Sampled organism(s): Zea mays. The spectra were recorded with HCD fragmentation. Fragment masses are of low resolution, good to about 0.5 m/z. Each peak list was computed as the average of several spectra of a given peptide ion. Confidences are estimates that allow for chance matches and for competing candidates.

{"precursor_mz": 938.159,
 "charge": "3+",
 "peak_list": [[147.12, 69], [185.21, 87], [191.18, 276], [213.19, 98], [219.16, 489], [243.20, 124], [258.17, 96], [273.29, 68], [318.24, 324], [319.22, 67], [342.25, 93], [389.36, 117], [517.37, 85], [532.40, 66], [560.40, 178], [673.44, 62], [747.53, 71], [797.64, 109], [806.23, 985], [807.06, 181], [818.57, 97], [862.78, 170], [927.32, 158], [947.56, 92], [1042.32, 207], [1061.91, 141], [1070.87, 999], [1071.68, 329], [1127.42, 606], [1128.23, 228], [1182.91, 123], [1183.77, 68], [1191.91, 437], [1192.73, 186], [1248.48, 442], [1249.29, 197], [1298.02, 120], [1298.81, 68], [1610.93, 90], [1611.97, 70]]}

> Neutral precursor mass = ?
Multiplying (m/z − 1.00728) by 3 gives a neutral mass of 2811.455 Da.

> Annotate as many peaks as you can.
y1: 147.12
a2: 191.18
b2: 219.16
y2-H2O: 258.17
b3: 318.24
y3: 389.36
y4: 517.37
a5: 532.40
b5: 560.40
b6: 673.44
y6: 747.53
y14++: 806.23
y7: 818.57
y15++: 862.78
y16++: 927.32
y8: 947.56
y18++: 1042.32
y19++: 1070.87
y20++: 1127.42
y21-H2O++: 1182.91
y21++: 1191.91
y22++: 1248.48
y23++: 1298.02
y14: 1610.93
y14 isotope: 1611.97

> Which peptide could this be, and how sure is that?
AFVLEIGTEELPPRDVVEATEQLEK
Est. probability: 0.99
Alternative assignments: none in contention

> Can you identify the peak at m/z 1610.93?
For m/z 1610.93, the assignment is y14: the last 14 residues (PPRDVVEATEQLEK), charge 1+.

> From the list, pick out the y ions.
y1, y3, y4, y6, y7, y8, y14, y15, y16, y18, y19, y20, y21, y22 and y23.